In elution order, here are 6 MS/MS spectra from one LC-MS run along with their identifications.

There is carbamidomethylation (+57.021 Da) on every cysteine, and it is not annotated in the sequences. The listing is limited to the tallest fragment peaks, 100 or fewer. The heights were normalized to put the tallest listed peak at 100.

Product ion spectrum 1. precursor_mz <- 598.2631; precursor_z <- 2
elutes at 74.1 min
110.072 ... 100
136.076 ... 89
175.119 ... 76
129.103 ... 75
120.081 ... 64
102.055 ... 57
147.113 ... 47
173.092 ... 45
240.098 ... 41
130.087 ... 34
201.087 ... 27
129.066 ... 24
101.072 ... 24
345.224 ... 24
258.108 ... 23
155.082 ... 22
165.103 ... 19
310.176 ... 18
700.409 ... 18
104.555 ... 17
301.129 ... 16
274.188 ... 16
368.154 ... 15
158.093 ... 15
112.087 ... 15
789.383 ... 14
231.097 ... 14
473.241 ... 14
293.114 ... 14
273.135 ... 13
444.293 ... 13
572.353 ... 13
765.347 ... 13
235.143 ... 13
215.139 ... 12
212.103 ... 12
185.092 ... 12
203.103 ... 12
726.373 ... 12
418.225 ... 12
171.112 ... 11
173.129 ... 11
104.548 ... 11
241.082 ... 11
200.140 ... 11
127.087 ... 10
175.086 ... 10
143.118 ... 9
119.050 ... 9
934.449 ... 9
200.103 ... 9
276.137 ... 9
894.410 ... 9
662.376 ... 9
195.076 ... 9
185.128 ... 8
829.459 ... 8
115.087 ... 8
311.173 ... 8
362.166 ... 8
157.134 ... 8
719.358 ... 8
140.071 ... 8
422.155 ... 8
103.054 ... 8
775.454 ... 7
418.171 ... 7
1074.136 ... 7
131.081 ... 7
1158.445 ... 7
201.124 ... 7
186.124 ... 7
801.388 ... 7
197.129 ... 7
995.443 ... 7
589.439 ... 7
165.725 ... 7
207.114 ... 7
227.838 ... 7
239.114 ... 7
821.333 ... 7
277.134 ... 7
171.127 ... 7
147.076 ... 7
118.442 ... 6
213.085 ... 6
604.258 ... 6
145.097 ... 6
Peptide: AETEYEYYK [99%]
Source protein: Methyl-accepting chemotaxis protein II (tar, A0ABR4RE23)
Organism: Bordetella bronchiseptica
Neutral mass: 1194.512 Da
Residues whose order the peaks leave open: A1-E2, T3-E4, Y5-E6
Assigned peaks: 102.055 -> immonium E; 129.103 -> y1-H2O; 130.087 -> y1-NH3; 136.076 -> immonium Y; 147.113 -> y1; 173.092 -> a2; 201.087 -> b2; 310.176 -> y2; 473.241 -> y3; 765.347 -> y5; 995.443 -> y7

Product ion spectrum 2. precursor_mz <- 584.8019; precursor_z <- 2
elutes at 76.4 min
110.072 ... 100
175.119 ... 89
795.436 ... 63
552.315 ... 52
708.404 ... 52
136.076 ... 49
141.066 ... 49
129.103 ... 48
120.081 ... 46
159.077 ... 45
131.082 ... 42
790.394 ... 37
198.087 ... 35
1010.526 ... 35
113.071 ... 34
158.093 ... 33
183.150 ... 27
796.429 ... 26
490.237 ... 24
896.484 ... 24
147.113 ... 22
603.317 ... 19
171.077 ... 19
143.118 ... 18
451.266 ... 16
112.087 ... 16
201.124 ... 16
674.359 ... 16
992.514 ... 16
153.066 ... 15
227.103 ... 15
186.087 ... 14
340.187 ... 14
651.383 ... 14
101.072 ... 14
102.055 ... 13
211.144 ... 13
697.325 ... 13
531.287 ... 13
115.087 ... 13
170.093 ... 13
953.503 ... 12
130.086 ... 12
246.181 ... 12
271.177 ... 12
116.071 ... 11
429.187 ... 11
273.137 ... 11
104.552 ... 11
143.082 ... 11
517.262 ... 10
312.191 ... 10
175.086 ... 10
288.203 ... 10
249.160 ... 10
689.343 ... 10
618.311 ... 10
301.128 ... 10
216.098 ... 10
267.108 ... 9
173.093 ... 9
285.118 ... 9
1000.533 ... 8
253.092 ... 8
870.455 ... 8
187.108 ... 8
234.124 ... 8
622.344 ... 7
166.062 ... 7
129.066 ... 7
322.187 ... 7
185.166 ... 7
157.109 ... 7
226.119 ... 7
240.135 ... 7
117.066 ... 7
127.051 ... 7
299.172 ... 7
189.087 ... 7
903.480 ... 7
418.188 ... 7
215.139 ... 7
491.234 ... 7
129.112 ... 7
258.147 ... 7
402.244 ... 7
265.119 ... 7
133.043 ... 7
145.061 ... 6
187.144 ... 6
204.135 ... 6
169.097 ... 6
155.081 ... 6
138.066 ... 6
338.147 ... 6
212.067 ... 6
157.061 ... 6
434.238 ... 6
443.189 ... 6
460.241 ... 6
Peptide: GTGGTSGVTYLR [99%]
Source protein: Tryptophan 2,3-dioxygenase (kynA, Q7WHE8)
Organism: Bordetella bronchiseptica
Neutral mass: 1167.589 Da
Residues whose order the peaks leave open: G1-T2
Assigned peaks: 112.087 -> immonium R-NH3; 129.112 -> immonium R; 131.082 -> a2; 136.076 -> immonium Y; 141.066 -> b2-H2O; 157.109 -> y1-H2O; 158.093 -> y1-NH3; 159.077 -> b2; 175.119 -> y1; 198.087 -> b3-H2O; 216.098 -> b3; 240.135 -> internal GVT-H2O; 258.147 -> internal GVT; 271.177 -> y2-NH3; 288.203 -> y2; 434.238 -> y3-NH3; 443.189 -> b6-H2O; 451.266 -> y3; 552.315 -> y4; 651.383 -> y5; 708.404 -> y6; 795.436 -> y7; 896.484 -> y8; 953.503 -> y9; 992.514 -> y10-H2O; 1010.526 -> y10

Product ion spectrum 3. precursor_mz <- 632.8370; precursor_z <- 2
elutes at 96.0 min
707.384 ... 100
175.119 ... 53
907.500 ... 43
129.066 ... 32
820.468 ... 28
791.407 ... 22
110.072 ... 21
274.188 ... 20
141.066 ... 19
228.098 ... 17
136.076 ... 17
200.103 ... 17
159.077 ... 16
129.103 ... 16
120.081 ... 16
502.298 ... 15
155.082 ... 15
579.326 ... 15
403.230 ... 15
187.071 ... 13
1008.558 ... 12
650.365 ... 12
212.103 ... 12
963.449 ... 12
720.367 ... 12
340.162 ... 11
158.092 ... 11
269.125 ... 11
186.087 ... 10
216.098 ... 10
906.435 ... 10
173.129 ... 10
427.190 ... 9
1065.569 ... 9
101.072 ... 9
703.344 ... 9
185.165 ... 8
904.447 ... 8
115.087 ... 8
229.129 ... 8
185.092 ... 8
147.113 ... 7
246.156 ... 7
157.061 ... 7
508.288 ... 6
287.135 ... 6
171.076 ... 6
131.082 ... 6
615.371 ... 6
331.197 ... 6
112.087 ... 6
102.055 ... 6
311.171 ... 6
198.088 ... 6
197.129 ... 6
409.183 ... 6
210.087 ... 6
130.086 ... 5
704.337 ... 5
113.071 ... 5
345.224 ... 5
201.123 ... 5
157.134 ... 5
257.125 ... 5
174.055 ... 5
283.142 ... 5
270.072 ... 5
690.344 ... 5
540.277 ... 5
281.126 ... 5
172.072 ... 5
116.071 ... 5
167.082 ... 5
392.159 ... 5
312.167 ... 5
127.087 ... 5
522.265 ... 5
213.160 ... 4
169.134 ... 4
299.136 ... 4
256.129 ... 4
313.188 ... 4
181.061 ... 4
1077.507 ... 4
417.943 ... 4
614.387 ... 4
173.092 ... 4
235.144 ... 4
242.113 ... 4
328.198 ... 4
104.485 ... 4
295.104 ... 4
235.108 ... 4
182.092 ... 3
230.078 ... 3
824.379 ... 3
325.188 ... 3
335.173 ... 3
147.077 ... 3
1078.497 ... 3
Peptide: AGAGTSIGAAYVAR [99%]
Source protein: Tripartite tricarboxylate transporter family receptor (L490_1700, A0ABR4RDL8)
Organism: Bordetella bronchiseptica
Neutral mass: 1263.659 Da
Residues whose order the peaks leave open: A1-G2
Assigned peaks: 101.072 -> a2; 112.087 -> immonium R-NH3; 129.066 -> b2; 131.082 -> internal GT-CO; 136.076 -> immonium Y; 141.066 -> internal GT-H2O; 158.092 -> y1-NH3; 159.077 -> internal GT; 173.129 -> internal SI-CO; 175.119 -> y1; 182.092 -> b3-H2O; 186.087 -> internal GAG; 200.103 -> b3; 201.123 -> internal SI; 229.129 -> y2-NH3; 235.108 -> internal AY; 246.156 -> y2; 257.125 -> b4; 287.135 -> internal GAGT; 313.188 -> internal IGAA; 328.198 -> y3-NH3; 340.162 -> b5-H2O; 345.224 -> y3; 427.190 -> b6-H2O; 508.288 -> y4; 540.277 -> b7-H2O; 579.326 -> y5; 650.365 -> y6; 707.384 -> y7; 820.468 -> y8; 907.500 -> y9; 1065.569 -> y11

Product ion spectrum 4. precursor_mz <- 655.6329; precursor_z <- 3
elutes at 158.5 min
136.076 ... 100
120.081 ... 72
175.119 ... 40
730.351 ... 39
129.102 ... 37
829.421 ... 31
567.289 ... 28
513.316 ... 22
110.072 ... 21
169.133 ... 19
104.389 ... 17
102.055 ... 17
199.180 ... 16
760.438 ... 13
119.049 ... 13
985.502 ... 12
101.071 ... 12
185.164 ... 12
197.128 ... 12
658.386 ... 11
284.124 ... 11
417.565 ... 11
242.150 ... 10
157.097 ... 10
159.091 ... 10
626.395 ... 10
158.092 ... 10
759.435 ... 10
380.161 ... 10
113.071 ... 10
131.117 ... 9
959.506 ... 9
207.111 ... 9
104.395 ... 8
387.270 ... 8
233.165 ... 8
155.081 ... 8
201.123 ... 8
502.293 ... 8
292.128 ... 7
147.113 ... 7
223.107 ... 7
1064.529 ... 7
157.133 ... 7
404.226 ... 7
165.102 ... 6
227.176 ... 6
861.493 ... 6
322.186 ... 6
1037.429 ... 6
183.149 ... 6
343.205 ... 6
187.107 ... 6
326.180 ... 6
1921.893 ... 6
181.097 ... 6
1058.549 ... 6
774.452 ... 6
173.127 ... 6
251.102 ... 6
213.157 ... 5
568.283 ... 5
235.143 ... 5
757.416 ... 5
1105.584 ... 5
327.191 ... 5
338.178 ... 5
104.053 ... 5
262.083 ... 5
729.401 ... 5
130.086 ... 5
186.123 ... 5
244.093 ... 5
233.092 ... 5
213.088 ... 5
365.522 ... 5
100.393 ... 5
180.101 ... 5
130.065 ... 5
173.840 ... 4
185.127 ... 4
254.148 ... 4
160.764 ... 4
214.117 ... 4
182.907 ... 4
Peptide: YQDEDSELGVVYYQTR [90%]
Source protein: TonB-dependent vitamin B12 receptor (L490_4280, A0ABR4RIZ5)
Organism: Bordetella bronchiseptica
Neutral mass: 1963.877 Da
Residues whose order the peaks leave open: Y1-Q2, D3-L8, G9-V10, Q14-T15
Assigned peaks: 101.071 -> immonium Q; 102.055 -> immonium E; 136.076 -> immonium Y; 158.092 -> y1-NH3; 175.119 -> y1; 292.128 -> b2; 404.226 -> y3; 567.289 -> y4; 730.351 -> y5; 829.421 -> y6; 985.502 -> y8

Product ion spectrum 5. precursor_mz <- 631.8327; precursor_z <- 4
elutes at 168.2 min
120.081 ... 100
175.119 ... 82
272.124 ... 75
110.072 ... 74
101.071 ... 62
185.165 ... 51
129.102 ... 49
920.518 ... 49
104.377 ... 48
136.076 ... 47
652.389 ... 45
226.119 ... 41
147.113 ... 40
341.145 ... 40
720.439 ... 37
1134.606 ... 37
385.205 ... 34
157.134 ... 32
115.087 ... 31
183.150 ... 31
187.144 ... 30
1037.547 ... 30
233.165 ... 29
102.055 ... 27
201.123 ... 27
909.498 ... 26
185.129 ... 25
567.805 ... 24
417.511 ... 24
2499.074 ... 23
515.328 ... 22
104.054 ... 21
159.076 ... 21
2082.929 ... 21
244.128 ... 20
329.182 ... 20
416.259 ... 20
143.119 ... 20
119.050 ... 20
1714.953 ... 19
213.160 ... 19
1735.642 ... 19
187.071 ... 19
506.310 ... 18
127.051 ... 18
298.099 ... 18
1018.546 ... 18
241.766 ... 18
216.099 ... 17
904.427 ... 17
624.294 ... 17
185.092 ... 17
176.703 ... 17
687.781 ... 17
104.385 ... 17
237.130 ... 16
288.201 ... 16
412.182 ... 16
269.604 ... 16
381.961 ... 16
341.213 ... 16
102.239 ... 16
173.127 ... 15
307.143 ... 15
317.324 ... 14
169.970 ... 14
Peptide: GDVIVLCHGGPIATPQDAAHVLQR [90%]
Source protein: TIM-barrel signal transduction protein (L490_3127, A0ABR4RAB2)
Organism: Bordetella bronchiseptica
Neutral mass: 2523.302 Da
Residues whose order the peaks leave open: G1-V3, V5-T14, D17-A19, L22-Q23
Assigned peaks: 101.071 -> immonium Q; 110.072 -> immonium H; 175.119 -> y1; 244.128 -> a3; 272.124 -> b3; 341.145 -> internal PQD; 385.205 -> b4; 412.182 -> internal PQDA; 416.259 -> y3; 515.328 -> y4; 567.805 -> y10++; 652.389 -> y5; 909.498 -> y8; 1037.547 -> y9; 1134.606 -> y10

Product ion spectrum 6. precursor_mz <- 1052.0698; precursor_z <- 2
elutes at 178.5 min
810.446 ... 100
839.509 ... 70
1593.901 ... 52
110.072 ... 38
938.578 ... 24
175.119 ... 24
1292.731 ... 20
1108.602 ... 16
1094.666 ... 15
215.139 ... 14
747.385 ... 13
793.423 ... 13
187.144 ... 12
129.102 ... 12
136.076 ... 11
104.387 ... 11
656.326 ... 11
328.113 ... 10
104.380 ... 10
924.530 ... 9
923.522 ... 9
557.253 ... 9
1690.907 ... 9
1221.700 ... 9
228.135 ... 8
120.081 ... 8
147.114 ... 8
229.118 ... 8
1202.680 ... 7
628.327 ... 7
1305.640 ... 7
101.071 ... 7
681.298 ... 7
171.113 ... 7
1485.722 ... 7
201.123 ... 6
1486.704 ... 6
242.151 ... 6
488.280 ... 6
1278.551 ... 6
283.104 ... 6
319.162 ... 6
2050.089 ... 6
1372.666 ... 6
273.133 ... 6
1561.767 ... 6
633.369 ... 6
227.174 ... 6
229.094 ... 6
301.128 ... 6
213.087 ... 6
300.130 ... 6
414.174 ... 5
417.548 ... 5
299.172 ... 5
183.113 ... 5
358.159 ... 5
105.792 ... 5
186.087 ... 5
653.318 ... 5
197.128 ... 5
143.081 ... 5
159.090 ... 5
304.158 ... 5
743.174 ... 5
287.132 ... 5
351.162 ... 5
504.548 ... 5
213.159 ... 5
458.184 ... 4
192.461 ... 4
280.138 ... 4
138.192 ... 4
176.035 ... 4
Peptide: INNANGGGIALNALPPQAIER [99%]
Source protein: TonB-dependent vitamin B12 receptor (L490_4280, A0ABR4RIZ5)
Organism: Bordetella bronchiseptica
Neutral mass: 2102.125 Da
Residues whose order the peaks leave open: I1-N2, N3-A4, N5-I9, N12-A13, P15-Q17, A18-I19
Assigned peaks: 101.071 -> immonium Q; 175.119 -> y1; 228.135 -> b2; 229.094 -> internal NGG; 242.151 -> internal GIA; 287.132 -> y2-NH3; 299.172 -> internal ALN; 300.130 -> internal NNA; 304.158 -> y2; 414.174 -> internal NNAN; 488.280 -> y4; 681.298 -> b8-NH3; 793.423 -> y7-NH3; 810.446 -> y7; 923.522 -> y8; 924.530 -> y8 isotope; 1108.602 -> y10; 1221.700 -> y11; 1292.731 -> y12; 1690.907 -> y17

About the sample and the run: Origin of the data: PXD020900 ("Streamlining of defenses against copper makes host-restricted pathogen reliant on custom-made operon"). Taxonomy: Bordetella bronchiseptica. Sample conditions: material: cells; medium: Stainer-Scholte medium. enzyme=trypsin. These spectra were measured on Q Exactive.